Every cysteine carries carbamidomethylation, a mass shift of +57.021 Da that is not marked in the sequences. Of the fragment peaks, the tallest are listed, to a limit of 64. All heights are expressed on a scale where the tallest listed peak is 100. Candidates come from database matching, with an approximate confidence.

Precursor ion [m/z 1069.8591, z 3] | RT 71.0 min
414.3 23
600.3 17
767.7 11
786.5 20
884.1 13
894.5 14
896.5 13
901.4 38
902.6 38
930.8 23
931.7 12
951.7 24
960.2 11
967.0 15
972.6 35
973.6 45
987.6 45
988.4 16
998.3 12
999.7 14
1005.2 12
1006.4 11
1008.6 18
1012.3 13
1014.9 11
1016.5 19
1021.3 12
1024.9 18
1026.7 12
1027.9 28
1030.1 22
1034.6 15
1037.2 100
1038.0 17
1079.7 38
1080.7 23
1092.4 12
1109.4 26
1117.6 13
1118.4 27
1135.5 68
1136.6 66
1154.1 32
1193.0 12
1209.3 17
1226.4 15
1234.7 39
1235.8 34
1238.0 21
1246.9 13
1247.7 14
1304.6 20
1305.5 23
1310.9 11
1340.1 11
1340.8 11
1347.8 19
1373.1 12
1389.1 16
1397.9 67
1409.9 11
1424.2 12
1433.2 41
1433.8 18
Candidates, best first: unassigned
Neutral mass: 3206.555 Da

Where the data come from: The study covers Mus musculus and Rattus norvegicus. Experimental condition: material: brain membrane fraction; treatment: affinity purification with anti-NRX1-3; method: Orbitrap Elite, CID top10. Cleavage enzyme: trypsin. Ion dissociation was performed by CID. MS2 resolution: low (0.5 m/z tolerance).